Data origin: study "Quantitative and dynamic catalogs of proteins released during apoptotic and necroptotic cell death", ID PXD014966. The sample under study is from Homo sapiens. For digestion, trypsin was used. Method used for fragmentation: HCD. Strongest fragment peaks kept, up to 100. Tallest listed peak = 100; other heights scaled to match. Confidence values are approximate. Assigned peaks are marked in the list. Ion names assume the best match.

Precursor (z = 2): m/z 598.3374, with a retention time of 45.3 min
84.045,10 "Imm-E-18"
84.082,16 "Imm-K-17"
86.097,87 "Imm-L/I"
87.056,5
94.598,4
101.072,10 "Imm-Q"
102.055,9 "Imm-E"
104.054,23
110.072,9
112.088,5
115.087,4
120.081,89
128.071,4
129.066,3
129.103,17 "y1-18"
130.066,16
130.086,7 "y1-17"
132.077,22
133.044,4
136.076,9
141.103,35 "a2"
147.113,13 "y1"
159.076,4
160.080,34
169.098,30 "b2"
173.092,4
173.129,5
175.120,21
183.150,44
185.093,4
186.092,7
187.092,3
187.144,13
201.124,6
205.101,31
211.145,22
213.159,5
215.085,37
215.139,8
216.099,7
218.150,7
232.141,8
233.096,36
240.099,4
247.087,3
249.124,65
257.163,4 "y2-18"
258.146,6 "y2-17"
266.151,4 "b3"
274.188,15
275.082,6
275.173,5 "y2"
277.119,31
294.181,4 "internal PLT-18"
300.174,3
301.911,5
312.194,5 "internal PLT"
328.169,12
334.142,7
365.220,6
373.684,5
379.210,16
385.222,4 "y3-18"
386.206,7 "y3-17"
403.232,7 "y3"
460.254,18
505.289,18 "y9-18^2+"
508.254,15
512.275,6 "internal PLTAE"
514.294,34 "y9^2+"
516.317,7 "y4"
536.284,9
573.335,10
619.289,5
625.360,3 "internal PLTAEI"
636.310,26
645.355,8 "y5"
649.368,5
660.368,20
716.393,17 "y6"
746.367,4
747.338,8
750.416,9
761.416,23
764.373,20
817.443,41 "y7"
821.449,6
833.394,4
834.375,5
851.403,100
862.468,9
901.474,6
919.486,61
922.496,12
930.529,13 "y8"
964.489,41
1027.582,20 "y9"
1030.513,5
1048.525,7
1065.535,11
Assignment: PAPLTAEIQQK
Est. probability: 99%
Modifications: none
Molecular formula: C53H90N14O17
Monoisotopic mass: 1194.6608 Da
Precursor error: -0.5 ppm
Bond coverage: 9 of 10
Protein: Dipeptidyl peptidase 1 (CTSC, P53634)
Observed mass: 1194.660 Da
Stretches of unproven order: P1-A2